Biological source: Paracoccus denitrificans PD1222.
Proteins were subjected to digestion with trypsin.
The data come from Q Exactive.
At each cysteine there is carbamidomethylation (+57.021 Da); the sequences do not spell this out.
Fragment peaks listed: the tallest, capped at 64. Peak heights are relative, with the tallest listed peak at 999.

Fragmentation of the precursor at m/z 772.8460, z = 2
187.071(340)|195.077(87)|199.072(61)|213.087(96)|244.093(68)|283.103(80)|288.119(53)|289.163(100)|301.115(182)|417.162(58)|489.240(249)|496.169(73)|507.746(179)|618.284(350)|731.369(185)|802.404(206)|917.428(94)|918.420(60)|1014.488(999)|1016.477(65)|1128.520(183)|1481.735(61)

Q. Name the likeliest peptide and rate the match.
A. ETGENPDAIEAENR, high

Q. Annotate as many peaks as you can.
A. 289.163 -> y2; 489.240 -> y4; 618.284 -> y5; 731.369 -> y6; 802.404 -> y7; 917.428 -> y8; 1014.488 -> y9; 507.746 -> y9++; 1128.520 -> y10; 288.119 -> b3; 417.162 -> b4; 213.087 -> b2-H2O; 187.071 -> internal GE; 244.093 -> internal EN; 283.103 -> internal GEN-H2O; 301.115 -> internal GEN

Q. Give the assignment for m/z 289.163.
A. The ion y2 accounts for m/z 289.163: the last 2 residues (NR), charge 1+.

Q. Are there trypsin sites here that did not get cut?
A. No site was missed.

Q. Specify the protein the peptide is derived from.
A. Peptidoglycan glycosyltransferase (Pden_0585, A1AZK3), residues 17 to 30.

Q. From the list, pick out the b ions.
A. b3 and b4.